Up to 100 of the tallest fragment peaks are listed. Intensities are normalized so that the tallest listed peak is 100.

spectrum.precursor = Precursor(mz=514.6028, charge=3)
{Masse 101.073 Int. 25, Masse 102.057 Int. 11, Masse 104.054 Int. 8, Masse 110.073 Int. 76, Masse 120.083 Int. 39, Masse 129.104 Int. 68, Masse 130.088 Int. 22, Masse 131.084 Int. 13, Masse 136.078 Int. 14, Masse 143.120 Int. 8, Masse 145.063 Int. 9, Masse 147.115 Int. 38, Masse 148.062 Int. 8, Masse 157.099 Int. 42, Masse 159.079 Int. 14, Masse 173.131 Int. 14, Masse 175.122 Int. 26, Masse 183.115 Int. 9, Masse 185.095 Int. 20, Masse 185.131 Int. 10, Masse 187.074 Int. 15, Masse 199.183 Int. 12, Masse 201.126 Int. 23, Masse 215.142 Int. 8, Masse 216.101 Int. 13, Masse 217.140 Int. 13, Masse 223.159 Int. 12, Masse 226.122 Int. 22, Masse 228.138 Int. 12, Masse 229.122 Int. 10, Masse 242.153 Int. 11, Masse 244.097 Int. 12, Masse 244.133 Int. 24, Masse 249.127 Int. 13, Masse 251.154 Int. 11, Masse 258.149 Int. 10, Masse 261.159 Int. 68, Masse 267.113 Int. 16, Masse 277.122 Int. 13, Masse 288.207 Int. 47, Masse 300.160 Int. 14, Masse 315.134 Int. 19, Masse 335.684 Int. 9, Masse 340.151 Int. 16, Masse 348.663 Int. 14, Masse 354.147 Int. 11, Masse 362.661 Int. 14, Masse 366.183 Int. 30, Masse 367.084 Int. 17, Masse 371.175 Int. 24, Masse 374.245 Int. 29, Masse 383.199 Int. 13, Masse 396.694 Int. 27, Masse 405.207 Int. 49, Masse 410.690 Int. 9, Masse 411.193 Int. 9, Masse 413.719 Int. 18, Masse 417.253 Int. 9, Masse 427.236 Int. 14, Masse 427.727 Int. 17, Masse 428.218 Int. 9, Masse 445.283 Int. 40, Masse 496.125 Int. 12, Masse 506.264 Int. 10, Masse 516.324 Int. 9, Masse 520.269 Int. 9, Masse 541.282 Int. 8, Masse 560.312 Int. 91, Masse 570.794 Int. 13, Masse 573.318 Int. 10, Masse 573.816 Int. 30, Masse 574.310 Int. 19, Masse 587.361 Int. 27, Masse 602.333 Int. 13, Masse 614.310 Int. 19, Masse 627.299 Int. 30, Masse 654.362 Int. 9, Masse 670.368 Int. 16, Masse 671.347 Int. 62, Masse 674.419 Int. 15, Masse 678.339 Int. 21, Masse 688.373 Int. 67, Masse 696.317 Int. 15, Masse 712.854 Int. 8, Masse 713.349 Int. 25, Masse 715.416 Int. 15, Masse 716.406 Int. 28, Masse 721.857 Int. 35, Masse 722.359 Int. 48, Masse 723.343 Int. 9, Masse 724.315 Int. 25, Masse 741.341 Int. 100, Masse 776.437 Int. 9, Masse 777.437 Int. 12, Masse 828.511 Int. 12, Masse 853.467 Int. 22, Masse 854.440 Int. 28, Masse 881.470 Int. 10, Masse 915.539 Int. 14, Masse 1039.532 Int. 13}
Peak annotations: 101.073 imm. Q, 102.057 imm. E, 110.073 imm. H, 120.083 imm. F, 129.104 y1-H2O, 130.088 y1-NH3, 131.084 y2++, 147.115 y1, 159.079 internal DA-CO, 185.131 internal AL, 187.074 internal DA, 201.126 a2, 216.101 internal QD-CO, 228.138 internal NL, 229.122 b2, 242.153 internal LQ, 244.097 internal QD, 244.133 y2-NH3, 261.159 y2, 267.113 internal EH, 300.160 internal DAL, 315.134 internal QDA, 335.684 y6-H2O++, 362.661 b6-NH3++, 366.183 b3, 371.175 b6++, 374.245 y3, 428.218 internal LQDA, 445.283 y4, 560.312 y5, 627.299 b5, 670.368 y6-H2O, 671.347 y6-NH3, 688.373 y6, 712.854 y12-H2O++, 713.349 y12-NH3++, 724.315 b6-NH3, 741.341 b6
Call: VEHFNNLQDALNK, probability 99%
Modifications: none
Formula: C67H104N20O22
Bond coverage: 10 of 12
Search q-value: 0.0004
Neutral mass: 1540.787 Da
Stretches of unproven order: V1-E2, F4-N5

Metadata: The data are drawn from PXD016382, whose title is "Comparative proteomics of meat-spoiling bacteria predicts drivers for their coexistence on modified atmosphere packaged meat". Conditions of this sample: material: bacterial cells; medium: meat simulation medium; time: exponential growth phase. Digestion: trypsin. Acquired on Q Exactive HF-X with HCD.